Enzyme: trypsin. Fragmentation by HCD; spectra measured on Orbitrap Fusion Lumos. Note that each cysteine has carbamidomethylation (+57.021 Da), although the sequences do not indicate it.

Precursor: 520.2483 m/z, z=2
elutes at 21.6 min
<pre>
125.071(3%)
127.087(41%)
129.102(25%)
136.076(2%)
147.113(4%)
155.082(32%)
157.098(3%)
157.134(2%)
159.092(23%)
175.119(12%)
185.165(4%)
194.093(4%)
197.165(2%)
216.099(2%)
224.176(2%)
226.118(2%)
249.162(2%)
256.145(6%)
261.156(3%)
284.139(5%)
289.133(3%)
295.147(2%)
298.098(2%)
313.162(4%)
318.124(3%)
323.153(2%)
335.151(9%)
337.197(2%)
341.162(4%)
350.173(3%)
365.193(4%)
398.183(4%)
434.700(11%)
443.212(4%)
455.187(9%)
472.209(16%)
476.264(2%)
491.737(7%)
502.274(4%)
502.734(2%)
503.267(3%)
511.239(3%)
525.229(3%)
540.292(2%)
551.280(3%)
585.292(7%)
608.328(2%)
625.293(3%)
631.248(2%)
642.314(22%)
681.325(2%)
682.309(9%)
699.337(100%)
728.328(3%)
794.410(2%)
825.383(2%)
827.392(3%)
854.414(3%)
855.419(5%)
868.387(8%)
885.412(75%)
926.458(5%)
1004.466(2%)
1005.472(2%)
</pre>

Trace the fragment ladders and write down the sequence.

The precursor m/z of 520.2483 at charge 2+ translates to a neutral mass of 1038.482 Da.

From a start of water plus a proton (19.018), the y ions read from the C-terminal end:
y1 175.119: +156.101 = R
y2 335.151: +160.032 = C(+57.02)
y3 472.209: +137.058 = H
y4 585.292: +113.083 = L/I
y5 642.314: +57.022 = G
y6 699.337: +57.023 = G
y7 885.412: +186.075 = W
End of the y ladder to MH+: 154.08 = a gap consistent with G + P

Reading from the N-terminal end, the b series starts at a proton (1.007):
b2 155.082: +154.075 = a gap consistent with G + P
b3 341.162: +186.080 = W
b4 398.183: +57.021 = G

These steps get as far as [154.075 Da]WGGLHCR, leaving the gaps open. Read L as L or I.

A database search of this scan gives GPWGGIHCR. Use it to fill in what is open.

The gap of 154.075 is GP, calculated 154.074.
The peptide's calculated mass is 1038.482 Da.

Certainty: 0.99
What each peak is: 175.119 (y1); 335.151 (y2); 472.209 (y3); 585.292 (y4); 642.314 (y5); 699.337 (y6); 350.173 (y6²⁺); 885.412 (y7); 443.212 (y7²⁺); 491.737 (y8²⁺); 155.082 (b2); 341.162 (b3); 398.183 (b4); 318.124 (y2-NH3); 455.187 (y3-NH3); 625.293 (y5-NH3); 682.309 (y6-NH3); 868.387 (y7-NH3); 434.700 (y7-NH3²⁺); 323.153 (b3-H2O); 127.087 (a2); 313.162 (a3); 511.239 (prec-H2O²⁺); 256.145 (int(PW-CO)); 284.139 (int(PW)); 298.098 (int(HC)); 365.193 (int(GGIH)); 159.092 (imm(W))